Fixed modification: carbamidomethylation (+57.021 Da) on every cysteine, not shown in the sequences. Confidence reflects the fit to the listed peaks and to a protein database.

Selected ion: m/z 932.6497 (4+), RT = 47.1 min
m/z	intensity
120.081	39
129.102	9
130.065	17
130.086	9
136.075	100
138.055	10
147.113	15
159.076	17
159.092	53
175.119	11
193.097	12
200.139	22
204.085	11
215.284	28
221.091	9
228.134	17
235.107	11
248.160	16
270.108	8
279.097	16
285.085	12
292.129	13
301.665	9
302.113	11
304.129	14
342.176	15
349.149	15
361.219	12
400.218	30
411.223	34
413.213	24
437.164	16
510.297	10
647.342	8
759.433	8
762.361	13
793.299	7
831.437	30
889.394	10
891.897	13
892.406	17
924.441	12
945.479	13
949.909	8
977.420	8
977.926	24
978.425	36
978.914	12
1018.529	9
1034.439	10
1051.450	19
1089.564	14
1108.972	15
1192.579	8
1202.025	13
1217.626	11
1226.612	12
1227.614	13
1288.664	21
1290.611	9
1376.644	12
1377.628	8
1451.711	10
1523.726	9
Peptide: GTYDPDGSIAGYQWDFGDGSDFSSEQNPSHVYTK
Estimated probability: 99%
Runners-up: none found
Chemical formula: C164H223N41O60
Backbone bonds with an ion: 19 of 33
Precursor neutral mass: 3726.570 Da
Residues whose order the peaks leave open: G1-T2, Y3-D4, P5-S8, I9-A10, Y12-Q13, G17-D18, G19-D21, S23-Q26, P28-S29
Peak assignments:
| m/z | ion |
|---|---|
| 147.113 | y_1 +K |
| 248.160 | y_2 +T |
| 411.223 | y_3 +Y |
| 510.297 | y_4 +V |
| 647.342 | y_5 +H |
| 831.437 | y_7 +PS |
| 945.479 | y_8 +N |
| 1376.644 | y_12 |
| 1523.726 | y_13 +F |
| 762.361 | y_13++ |
| 891.897 | y_16++ +GSD |
| 977.926 | y_18++ +GD |
| 1051.450 | y_19++ +F |
| 1108.972 | y_20++ +D |
| 1202.025 | y_21++ +W |
| 159.076 | b_2 +GT |
| 437.164 | b_4 +YD |
| 793.299 | b_8 |
| 977.420 | b_10 +IA |
| 1034.439 | b_11 +G |
| 129.102 | y_1-H2O |
| 130.086 | y_1-NH3 |
| 304.129 | b_3-H2O |
| 193.097 | int. GY-CO |
| 221.091 | int. GY |
| 235.107 | int. FS |
| 270.108 | int. PDG |
| 279.097 | int. YD |
| 292.129 | int. YQ |
| 302.113 | int. WD |
| 349.149 | int. GYQ |
| 120.081 | imm. F |
| 136.075 | imm. Y |
| 159.092 | imm. W |
| 892.406 | y_16++ 13C |
| 978.425 | y_18++ 13C |

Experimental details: Proteolytic enzyme: trypsin. The fragmentation method was HCD, and the measurements were made on Q Exactive HF.